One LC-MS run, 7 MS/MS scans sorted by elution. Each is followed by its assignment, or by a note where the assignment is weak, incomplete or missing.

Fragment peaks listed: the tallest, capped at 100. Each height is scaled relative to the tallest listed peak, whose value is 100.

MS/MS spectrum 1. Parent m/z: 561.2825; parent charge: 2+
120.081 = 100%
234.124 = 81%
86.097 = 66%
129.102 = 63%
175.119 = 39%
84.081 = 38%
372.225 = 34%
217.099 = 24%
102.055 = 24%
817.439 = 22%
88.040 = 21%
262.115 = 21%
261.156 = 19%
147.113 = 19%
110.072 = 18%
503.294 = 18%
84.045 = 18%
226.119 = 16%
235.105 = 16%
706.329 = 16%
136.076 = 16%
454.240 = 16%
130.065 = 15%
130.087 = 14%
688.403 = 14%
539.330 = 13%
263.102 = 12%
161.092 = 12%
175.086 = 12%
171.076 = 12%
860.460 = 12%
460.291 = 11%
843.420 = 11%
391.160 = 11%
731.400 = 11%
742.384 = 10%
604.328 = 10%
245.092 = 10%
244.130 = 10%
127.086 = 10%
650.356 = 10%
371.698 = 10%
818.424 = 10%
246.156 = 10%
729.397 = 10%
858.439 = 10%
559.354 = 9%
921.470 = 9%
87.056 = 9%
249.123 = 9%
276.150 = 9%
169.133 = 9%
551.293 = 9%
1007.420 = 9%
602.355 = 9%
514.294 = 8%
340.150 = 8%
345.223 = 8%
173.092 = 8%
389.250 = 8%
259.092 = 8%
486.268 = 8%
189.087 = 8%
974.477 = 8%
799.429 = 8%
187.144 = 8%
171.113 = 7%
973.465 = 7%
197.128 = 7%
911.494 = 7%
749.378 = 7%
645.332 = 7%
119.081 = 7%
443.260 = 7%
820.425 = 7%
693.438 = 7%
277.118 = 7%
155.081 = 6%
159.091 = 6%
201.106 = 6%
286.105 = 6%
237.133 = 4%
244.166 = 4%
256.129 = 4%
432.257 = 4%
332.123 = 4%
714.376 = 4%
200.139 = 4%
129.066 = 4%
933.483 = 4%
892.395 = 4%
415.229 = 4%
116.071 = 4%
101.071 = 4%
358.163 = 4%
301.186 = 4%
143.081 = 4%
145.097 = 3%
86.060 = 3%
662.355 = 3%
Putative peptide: NFEEVAK(+43.01)NK
Posterior probability: 85%
Mods: carbamylation on K7 | Source protein: Protein disulfide-isomerase (DPMN_032325, A0A9D4M3R1) | Residues: 372-380 | Measured neutral mass: 1120.550 Da
Fragment matches: 147.113 y1; 261.156 y2; 432.257 y3; 503.294 y4; 602.355 y5; 731.400 y6; 860.460 y7; 262.115 b2; 391.160 b3; 129.102 y1-H2O; 130.087 y1-NH3; 244.130 y2-NH3; 415.229 y3-NH3; 486.268 y4-NH3; 714.376 y6-NH3; 843.420 y7-NH3; 245.092 b2-NH3; 87.056 a1; 234.124 a2; 340.150 EEV-H2O internal; 358.163 EEV internal; 84.045 immonium E-H2O; 84.081 immonium K-NH3; 102.055 immonium E; 120.081 immonium F

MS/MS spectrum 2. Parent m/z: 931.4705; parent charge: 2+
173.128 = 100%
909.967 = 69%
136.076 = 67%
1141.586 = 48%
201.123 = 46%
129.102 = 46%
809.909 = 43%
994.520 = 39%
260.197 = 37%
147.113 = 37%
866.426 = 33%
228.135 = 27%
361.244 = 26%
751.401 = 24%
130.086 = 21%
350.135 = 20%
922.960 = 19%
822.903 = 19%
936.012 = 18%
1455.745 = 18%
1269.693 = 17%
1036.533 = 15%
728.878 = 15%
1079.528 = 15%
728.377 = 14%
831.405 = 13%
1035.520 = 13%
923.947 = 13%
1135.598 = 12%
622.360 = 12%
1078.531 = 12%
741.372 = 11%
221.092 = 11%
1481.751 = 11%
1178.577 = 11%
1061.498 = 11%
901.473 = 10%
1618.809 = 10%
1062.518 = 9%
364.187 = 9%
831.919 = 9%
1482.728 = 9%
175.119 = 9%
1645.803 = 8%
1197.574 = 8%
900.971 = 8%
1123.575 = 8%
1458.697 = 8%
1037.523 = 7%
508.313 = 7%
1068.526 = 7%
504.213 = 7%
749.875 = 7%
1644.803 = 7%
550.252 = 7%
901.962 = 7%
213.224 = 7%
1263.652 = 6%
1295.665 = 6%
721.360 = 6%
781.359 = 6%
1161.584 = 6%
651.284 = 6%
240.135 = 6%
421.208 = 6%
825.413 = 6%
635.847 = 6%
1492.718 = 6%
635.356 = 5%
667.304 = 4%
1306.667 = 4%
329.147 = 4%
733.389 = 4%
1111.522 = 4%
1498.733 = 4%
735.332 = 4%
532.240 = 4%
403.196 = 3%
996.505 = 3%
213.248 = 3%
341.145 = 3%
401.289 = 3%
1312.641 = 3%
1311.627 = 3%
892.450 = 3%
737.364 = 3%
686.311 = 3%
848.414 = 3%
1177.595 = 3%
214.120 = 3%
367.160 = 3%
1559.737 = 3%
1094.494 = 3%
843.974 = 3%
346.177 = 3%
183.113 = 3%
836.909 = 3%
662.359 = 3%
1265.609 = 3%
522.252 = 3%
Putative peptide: SIYGEK(+43.01)FKDENFTLK
Posterior probability: 90%
Mods: carbamylation on K6 | Measured neutral mass: 1860.926 Da
Fragment matches: 147.113 y1; 260.197 y2; 361.244 y3; 508.313 y4; 622.360 y5; 751.401 y6; 866.426 y7; 994.520 y8; 1141.586 y9; 749.875 y12(2+); 831.405 y13(2+); 201.123 b2; 364.187 b3; 421.208 b4; 550.252 b5; 721.360 b6; 996.505 b8; 129.102 y1-H2O; 130.086 y1-NH3; 733.389 y6-H2O; 848.414 y7-H2O; 1123.575 y9-H2O; 1295.665 y10-NH3; 741.372 y12-NH3(2+); 1644.803 y13-NH3; 822.903 y13-NH3(2+); 183.113 b2-H2O; 346.177 b3-H2O; 403.196 b4-H2O; 532.240 b5-H2O; 173.128 a2; 522.252 a5; 922.960 precursor-NH3(2+); 221.092 YG internal; 350.135 YGE internal; 136.076 immonium Y; 1645.803 y13-NH3 iso1

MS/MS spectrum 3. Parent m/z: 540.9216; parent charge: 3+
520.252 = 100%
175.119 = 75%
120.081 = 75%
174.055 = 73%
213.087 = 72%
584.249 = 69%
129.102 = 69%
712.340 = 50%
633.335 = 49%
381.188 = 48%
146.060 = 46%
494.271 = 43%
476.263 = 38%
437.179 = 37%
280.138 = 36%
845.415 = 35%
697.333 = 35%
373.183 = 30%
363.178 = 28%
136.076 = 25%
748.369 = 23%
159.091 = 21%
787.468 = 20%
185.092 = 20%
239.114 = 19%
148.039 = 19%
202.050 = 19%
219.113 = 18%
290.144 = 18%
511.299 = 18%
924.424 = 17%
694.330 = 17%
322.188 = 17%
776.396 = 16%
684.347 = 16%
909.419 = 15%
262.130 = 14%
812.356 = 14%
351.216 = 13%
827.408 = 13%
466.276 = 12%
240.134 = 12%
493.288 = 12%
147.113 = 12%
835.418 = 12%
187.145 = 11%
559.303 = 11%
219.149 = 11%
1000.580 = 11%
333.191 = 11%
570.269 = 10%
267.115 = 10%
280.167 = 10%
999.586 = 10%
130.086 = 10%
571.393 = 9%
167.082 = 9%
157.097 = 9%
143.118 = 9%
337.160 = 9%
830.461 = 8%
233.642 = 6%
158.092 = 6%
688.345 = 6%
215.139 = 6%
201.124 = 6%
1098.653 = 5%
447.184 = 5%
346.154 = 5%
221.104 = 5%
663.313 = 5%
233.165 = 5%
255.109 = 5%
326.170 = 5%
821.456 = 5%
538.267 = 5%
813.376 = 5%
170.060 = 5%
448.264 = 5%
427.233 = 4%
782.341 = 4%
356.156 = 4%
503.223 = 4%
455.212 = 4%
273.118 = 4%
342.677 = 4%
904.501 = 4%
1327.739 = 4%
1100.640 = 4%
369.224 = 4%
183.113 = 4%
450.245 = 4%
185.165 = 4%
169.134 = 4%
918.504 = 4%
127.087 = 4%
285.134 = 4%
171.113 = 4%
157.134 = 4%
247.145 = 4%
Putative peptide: AAHTLW(+31.99)PDLFM(+15.99)DR
Posterior probability: 90%
Mods: dioxidation on W6 and oxidation on M11 | Source protein: Cystatin (DPMN_056876, A0A9D4CTD3) | Residues: 5-17 | Measured neutral mass: 1619.743 Da
Fragment matches: 175.119 y1; 290.144 y2; 437.179 y3; 584.249 y4; 697.333 y5; 812.356 y6; 909.419 y7; 455.212 y7(2+); 280.138 b3; 381.188 b4; 494.271 b5; 712.340 b6; 924.424 b8; 158.092 y1-NH3; 273.118 y2-NH3; 373.183 y3-CH4SO; 520.252 y4-CH4SO; 633.335 y5-CH4SO; 845.415 y7-CH4SO; 262.130 b3-H2O; 363.178 b4-H2O; 476.263 b5-H2O; 694.330 b6-H2O; 466.276 a5; 684.347 a6; 326.170 PDL internal; 570.269 HTLW(+31.99) internal; 120.081 immonium F; 159.091 immonium W

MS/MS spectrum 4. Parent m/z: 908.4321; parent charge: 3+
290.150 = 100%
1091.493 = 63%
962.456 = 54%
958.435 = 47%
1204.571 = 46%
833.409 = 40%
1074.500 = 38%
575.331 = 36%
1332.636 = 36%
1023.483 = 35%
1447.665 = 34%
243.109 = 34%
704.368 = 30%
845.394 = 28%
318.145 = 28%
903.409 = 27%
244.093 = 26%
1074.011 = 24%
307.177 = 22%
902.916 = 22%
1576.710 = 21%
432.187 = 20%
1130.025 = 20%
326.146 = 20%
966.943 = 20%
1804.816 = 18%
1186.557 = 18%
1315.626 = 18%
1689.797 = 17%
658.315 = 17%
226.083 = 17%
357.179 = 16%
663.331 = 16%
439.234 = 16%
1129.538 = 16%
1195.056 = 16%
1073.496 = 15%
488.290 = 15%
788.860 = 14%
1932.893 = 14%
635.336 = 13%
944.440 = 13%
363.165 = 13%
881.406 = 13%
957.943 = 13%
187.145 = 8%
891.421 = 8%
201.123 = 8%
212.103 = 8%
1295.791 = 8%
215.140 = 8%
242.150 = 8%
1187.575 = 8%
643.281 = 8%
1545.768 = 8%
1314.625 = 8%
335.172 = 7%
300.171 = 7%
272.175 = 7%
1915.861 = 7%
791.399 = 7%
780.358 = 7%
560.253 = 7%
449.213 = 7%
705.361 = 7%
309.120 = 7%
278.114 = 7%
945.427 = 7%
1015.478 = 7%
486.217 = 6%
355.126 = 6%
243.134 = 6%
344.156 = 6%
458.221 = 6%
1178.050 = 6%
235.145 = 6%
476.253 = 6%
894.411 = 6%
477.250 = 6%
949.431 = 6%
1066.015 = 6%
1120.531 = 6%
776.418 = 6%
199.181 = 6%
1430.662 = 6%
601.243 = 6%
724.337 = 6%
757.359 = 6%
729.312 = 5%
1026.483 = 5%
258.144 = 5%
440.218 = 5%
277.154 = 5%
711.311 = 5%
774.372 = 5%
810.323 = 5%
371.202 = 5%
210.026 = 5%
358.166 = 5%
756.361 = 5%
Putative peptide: K(+43.01)YNQTIQDLEDQLEEEESGRQK
Posterior probability: 70%
Alternative assignments: (+43.01)-KYNQTIQDLEDQLEEEESGRQK (20%)
The peaks do not settle the modification site.
Source protein: Myosin motor domain-containing protein (DPMN_026642, A0A9D4RDQ0) | Residues: 840-861 | Measured neutral mass: 2722.274 Da
Fragment matches under the best match: 488.290 y4; 575.331 y5; 704.368 y6; 833.409 y7; 962.456 y8; 1091.493 y9; 1204.571 y10; 1332.636 y11; 1447.665 y12; 724.337 y12(2+); 1576.710 y13; 788.860 y13(2+); 1689.797 y14; 845.394 y14(2+); 1804.816 y15; 902.916 y15(2+); 1932.893 y16; 966.943 y16(2+); 1023.483 y17(2+); 1074.011 y18(2+); 1195.056 y20(2+); 335.172 b2; 449.213 b3; 791.399 b6; 881.406 b14(2+); 258.144 y2-NH3; 944.440 y8-H2O; 945.427 y8-NH3; 1073.496 y9-H2O; 1186.557 y10-H2O; 1187.575 y10-NH3; 1314.625 y11-H2O; 1315.626 y11-NH3; 658.315 y11-NH3(2+); 1430.662 y12-NH3; 780.358 y13-NH3(2+); 894.411 y15-NH3(2+); 1915.861 y16-NH3; 957.943 y16-H2O(2+); 958.435 y16-NH3(2+); 1129.538 y19-NH3(2+); 318.145 b2-NH3; 432.187 b3-NH3; 560.253 b4-NH3; 774.372 b6-NH3; 307.177 a2; 187.145 TI-CO internal; 215.140 TI internal; 242.150 IQ internal; 243.109 NQ internal; 243.134 LE internal; 244.093 QD internal; 278.114 YN internal; 326.146 NQT-H2O internal; 344.156 NQT internal; 357.179 IQD internal; 458.221 TIQD internal; 486.217 QDLE internal

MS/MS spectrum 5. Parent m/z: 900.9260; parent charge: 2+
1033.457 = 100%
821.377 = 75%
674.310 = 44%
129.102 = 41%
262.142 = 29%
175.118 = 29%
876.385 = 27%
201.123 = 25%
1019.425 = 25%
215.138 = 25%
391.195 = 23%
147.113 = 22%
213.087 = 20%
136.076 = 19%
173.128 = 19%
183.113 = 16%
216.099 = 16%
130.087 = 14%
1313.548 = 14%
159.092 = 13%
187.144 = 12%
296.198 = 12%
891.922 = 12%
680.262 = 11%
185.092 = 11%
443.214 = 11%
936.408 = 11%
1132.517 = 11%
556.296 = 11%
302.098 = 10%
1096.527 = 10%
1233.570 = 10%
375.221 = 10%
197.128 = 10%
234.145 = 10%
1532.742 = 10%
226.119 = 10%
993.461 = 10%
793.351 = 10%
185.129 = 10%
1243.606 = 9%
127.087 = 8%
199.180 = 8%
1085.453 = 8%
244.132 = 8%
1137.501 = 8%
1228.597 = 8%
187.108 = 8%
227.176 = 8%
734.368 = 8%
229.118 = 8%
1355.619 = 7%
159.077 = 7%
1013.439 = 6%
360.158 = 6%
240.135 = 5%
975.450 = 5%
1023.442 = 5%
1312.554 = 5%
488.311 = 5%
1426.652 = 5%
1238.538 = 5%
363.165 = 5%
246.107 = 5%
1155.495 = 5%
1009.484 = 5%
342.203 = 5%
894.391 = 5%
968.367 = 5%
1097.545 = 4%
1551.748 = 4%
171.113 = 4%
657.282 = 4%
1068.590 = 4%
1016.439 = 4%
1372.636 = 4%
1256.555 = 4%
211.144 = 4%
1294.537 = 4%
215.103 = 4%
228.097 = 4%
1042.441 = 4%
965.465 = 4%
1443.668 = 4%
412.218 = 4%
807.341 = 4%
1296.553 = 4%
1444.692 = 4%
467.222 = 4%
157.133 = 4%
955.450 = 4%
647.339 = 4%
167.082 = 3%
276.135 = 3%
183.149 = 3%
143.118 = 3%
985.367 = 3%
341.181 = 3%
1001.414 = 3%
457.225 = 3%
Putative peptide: ELNDTC(+57.02)HDVLDLLDK picked at isotope +1
Posterior probability: 65%
Measured neutral mass: 1799.837 Da (M+1 peak)
Fragment matches: 147.113 y1; 262.142 y2; 375.221 y3; 488.311 y4; 1443.668 y12; 985.367 b8; 1312.554 b11; 129.102 y1-H2O; 130.087 y1-NH3; 244.132 y2-H2O; 1426.652 y12-NH3; 1294.537 b11-H2O; 215.138 a2; 891.922 precursor-NH3(2+); 1313.548 b11 iso1

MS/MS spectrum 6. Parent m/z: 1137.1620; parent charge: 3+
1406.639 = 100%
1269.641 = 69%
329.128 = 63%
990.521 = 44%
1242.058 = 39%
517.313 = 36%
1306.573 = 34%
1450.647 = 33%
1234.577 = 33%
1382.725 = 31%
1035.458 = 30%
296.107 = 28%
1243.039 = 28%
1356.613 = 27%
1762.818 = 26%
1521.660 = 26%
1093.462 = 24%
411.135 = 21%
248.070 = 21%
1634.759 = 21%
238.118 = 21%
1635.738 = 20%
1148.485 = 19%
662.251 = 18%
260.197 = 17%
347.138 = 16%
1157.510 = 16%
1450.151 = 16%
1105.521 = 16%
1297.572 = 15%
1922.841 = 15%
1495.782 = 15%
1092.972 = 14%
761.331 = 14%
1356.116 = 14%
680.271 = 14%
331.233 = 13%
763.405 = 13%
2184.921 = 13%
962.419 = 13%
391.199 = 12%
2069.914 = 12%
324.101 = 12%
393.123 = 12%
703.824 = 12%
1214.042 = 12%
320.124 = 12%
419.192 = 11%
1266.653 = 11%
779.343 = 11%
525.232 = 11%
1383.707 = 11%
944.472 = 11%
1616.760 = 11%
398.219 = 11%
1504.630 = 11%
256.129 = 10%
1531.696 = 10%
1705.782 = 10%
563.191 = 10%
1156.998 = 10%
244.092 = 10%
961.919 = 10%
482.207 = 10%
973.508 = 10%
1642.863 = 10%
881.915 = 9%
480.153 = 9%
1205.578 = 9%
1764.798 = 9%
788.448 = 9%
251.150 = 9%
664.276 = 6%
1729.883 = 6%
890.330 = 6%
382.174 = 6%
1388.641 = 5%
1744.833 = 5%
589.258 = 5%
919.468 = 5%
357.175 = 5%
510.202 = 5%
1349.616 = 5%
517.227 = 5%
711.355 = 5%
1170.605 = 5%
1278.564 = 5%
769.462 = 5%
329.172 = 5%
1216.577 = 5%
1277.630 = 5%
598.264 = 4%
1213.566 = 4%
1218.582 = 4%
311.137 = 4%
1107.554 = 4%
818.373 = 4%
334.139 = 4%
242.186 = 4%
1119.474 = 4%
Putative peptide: VSC(+57.02)YSTVEGLQDFC(+57.02)GALDGDEDAMRDWALK picked at isotope +1
Posterior probability: 99%
Mods: carbamidomethylation on C3 and carbamidomethylation on C14 | Source protein: Uncharacterized protein (DPMN_109177, A0A9D4QLQ9) | Residues: 135-164 | Measured neutral mass: 3408.464 Da (M+1 peak)
Fragment matches: 260.197 y2; 331.233 y3; 517.313 y4; 788.448 y6; 919.468 y7; 990.521 y8; 1234.577 y10; 1349.616 y11; 1406.639 y12; 703.824 y12(2+); 1521.660 y13; 761.331 y13(2+); 1634.759 y14; 1705.782 y15; 1762.818 y16; 881.915 y16(2+); 1922.841 y17; 961.919 y17(2+); 2069.914 y18; 1035.458 y18(2+); 2184.921 y19; 1092.972 y19(2+); 1156.998 y20(2+); 1242.058 y22(2+); 1306.573 y23(2+); 1356.116 y24(2+); 1450.151 y26(2+); 1531.696 y27(2+); 347.138 b3; 510.202 b4; 242.186 y2-H2O; 973.508 y8-NH3; 1216.577 y10-H2O; 1388.641 y12-H2O; 1504.630 y13-NH3; 1616.760 y14-H2O; 1148.485 y20-NH3(2+); 1297.572 y23-H2O(2+); 329.128 b3-H2O; 680.271 b6-H2O; 779.343 b7-H2O; 482.207 a4; 244.092 QD internal; 248.070 SC(+57.02) internal; 296.107 C(+57.02)Y-CO internal; 324.101 C(+57.02)Y internal; 357.175 LQD internal; 393.123 SC(+57.02)Y-H2O internal; 411.135 SC(+57.02)Y internal; 480.153 DFC(+57.02)G internal; 589.258 MRDW internal; 962.419 y17(2+) iso1; 1157.510 y20(2+) iso1; 1356.613 y24(2+) iso1; 1450.647 y26(2+) iso1

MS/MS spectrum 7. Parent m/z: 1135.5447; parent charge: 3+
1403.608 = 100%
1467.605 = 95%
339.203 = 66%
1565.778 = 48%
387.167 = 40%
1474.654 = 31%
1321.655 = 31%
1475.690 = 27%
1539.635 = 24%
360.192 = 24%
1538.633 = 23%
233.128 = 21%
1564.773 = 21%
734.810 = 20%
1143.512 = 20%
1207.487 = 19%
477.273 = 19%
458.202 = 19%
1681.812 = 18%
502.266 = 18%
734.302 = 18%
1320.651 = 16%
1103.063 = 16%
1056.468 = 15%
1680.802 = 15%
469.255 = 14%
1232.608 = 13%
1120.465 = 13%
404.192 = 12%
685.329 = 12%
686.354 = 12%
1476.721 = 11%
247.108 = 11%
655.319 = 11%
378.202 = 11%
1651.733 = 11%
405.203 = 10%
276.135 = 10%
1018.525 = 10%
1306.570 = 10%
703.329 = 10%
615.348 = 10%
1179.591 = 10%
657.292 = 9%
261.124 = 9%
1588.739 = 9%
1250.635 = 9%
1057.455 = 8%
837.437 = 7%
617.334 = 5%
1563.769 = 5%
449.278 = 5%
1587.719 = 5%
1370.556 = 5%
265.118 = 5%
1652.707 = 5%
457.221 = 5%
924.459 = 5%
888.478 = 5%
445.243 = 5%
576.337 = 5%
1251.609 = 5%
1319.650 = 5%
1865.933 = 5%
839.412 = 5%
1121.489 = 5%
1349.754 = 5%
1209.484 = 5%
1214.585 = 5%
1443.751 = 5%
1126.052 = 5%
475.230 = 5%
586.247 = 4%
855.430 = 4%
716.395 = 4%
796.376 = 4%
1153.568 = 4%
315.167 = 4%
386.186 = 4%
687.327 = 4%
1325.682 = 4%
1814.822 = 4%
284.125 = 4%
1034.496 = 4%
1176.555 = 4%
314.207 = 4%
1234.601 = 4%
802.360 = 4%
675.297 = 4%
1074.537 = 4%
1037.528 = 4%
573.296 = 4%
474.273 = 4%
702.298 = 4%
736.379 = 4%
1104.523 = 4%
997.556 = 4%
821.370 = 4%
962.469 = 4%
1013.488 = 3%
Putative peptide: YTIVVSATASDAAPLQYLAPYSGC(+57.02)TM(+15.99)GEFFR picked at isotope +2
Posterior probability: 98%
Mods: carbamidomethylation on C24 and oxidation on M26 | Source protein: ATPase F1/V1/A1 complex alpha/beta subunit nucleotide-binding domain-containing protein (DPMN_112921, A0A9D4QRC8) | Residues: 3-33 | Measured neutral mass: 3403.612 Da (M+2 peak)
Fragment matches: 469.255 y3; 655.319 y5; 802.360 y6; 1120.465 y9; 1207.487 y10; 1370.556 y11; 1467.605 y12; 734.302 y12(2+); 1538.633 y13; 1651.733 y14; 1814.822 y15; 265.118 b2; 378.202 b3; 477.273 b4; 576.337 b5; 1179.591 b12; 1250.635 b13; 1403.608 y12-CH4SO; 1587.719 y14-CH4SO; 247.108 b2-H2O; 360.192 b3-H2O; 716.395 b7-H2O; 888.478 b9-H2O; 1232.608 b13-H2O; 449.278 a4; 314.207 TIV internal; 339.203 PLQ internal; 445.243 YLAP internal; 502.266 PLQY internal; 615.348 PLQYL internal; 734.810 y12(2+) iso1; 1539.635 y13 iso1

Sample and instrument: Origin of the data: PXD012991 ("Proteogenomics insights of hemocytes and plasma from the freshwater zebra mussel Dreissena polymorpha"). Biological source: Dreissena polymorpha. The digest was prepared with trypsin. The mass spectrometer used for acquisition was Q Exactive.